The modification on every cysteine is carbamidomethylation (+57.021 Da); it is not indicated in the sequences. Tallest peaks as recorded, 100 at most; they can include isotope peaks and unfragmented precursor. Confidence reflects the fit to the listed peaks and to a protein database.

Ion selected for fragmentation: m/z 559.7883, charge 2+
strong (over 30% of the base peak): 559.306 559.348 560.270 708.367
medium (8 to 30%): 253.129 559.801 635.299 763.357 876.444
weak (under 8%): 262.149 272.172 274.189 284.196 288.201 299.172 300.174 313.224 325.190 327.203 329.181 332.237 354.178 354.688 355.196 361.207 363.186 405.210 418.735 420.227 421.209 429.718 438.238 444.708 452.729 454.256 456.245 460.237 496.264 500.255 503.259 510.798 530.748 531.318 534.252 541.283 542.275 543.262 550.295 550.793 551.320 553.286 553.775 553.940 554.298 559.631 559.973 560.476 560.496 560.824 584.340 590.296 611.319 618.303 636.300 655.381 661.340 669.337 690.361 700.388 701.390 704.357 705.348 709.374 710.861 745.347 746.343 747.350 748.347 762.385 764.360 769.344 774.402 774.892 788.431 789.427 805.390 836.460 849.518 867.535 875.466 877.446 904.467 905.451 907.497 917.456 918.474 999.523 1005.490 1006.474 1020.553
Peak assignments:
y3 405.210
y7-18^2+ 429.718
y4 534.252
y5 635.299
y5 13C 636.300
y6-18 745.347
y6 763.357
y6 13C 764.360
y7 876.444
y7 13C 877.446
y8 1005.490
Best candidate: LELQTETER
Reliability: high
Other possibilities: none close
Modifications: none
Mass error: +0.5 ppm
Protein: Non-ribosomal peptide synthase (MXAN_4601, Q1D3K4)
Protein's organism: Myxococcus xanthus
Residues the ladder does not order: T7-R9

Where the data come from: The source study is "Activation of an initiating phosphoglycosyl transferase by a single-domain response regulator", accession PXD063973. Taxonomy: Myxococcus xanthus DK 1622. Conditions of this sample: strain: DK1622 background; material: cells. The digestion used trypsin. Fragmentation by HCD; spectra measured on Orbitrap Exploris 480.